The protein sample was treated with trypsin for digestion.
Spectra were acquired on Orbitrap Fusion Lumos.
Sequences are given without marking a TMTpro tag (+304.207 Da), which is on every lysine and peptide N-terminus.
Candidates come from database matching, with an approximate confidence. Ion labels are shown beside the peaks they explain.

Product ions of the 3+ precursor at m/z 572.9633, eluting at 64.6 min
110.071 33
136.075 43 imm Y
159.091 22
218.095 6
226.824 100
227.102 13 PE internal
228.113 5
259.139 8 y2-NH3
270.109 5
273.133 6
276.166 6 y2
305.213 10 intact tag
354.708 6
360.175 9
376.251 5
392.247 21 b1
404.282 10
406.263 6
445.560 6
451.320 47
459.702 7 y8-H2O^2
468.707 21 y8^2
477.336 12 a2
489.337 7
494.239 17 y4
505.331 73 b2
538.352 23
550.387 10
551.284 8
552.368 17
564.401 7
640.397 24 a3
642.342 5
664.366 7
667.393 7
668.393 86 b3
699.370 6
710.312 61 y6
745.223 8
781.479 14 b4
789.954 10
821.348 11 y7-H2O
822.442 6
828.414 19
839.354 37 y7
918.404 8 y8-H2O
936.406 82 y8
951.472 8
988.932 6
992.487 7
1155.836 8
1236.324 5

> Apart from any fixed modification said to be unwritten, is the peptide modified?
None to report.

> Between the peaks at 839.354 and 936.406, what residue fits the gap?
Subtraction gives 97.052, which matches the residue mass of proline (P) (97.053).

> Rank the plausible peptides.
1) SLYLPESESMTR (prob. 0.99)

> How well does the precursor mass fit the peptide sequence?
-2.6 ppm, based on a calculated m/z of 572.9648.

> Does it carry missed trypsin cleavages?
Missed sites: 0.